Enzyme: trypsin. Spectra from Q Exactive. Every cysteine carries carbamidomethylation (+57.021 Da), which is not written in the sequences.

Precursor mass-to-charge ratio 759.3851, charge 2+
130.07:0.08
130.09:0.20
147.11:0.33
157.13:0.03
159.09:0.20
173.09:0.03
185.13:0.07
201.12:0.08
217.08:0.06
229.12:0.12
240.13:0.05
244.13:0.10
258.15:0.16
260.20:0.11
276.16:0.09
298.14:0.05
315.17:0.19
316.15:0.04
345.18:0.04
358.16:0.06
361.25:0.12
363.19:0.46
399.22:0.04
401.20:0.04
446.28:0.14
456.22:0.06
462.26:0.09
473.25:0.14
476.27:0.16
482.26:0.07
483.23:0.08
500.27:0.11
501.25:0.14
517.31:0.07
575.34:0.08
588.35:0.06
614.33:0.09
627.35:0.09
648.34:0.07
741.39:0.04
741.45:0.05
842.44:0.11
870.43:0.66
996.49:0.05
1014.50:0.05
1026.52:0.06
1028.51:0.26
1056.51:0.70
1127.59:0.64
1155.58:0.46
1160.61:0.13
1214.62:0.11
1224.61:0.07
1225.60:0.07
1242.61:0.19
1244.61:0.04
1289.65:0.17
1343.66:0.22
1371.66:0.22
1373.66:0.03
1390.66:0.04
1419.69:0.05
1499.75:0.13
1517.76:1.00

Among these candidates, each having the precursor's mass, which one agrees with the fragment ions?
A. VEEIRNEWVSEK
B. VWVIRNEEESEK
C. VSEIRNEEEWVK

(A)

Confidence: confident, 99%
Peak assignments:
130.09,y1-NH3
147.11,y1
159.09,immonium W
201.12,a2
217.08,int SE
229.12,b2
258.15,y2-H2O
276.16,y2
298.14,int VSE-H2O
316.15,int VSE
345.18,y3-H2O
358.16,b3
363.19,y3
462.26,y4
627.35,b5
648.34,y5
741.39,b6
842.44,a7
870.43,b7
1056.51,b8
1127.59,a9
1155.58,b9
1160.61,y9
1214.62,a10
1224.61,b10-H2O
1225.60,b10-H2O isotope
1242.61,b10
1289.65,y10
1343.66,a11
1371.66,b11
1517.76,precursor